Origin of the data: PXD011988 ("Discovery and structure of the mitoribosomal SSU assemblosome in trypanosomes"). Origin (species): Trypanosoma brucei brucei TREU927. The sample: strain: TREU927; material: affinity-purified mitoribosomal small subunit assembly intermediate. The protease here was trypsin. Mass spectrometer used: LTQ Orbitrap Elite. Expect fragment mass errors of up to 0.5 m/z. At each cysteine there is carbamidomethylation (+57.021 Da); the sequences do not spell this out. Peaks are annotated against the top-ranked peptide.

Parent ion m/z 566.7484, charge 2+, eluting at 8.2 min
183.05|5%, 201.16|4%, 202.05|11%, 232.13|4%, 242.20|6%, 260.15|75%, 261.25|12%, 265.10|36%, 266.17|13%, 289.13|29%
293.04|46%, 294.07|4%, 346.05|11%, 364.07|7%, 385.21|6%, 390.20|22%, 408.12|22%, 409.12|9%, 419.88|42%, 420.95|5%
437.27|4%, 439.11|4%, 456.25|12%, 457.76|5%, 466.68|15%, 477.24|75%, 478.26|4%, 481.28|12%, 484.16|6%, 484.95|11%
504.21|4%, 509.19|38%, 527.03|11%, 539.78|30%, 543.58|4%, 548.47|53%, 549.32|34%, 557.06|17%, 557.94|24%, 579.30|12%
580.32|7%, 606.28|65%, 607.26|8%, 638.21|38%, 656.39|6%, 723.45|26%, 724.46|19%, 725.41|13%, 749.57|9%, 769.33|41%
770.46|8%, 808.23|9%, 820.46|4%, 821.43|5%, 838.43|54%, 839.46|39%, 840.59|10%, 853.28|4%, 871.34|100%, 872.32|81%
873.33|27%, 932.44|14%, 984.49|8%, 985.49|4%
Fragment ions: 232.13 = y2 +GR; 289.13 = y3 +G; 390.20 = y4 +T; 477.24 = y5 +S; 606.28 = y6 +E; 769.33 = y7 +Y; 385.21 = y7++; 932.44 = y8 +Y; 466.68 = y8++; 201.16 = b2 +EA; 364.07 = b3 +Y; 656.39 = b5 +YE; 457.76 = y8-H2O++; 183.05 = b2-H2O; 346.05 = b3-H2O; 509.19 = b4-H2O; 638.21 = b5-H2O; 557.94 = parent-H2O++; 478.26 = y5 isotope; 607.26 = y6 isotope; 770.46 = y7 isotope
Proposed peptide: EAYYESTGGR (0.99)
Calculated monoisotopic mass: 1131.4833 Da
Error: -0.9 ppm
Explained intensity: 32%
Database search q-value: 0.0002
Source protein: G domain-containing protein (Tb09.211.3900, Q38DB9)
Location: 537-546
Neutral mass: 1131.482 Da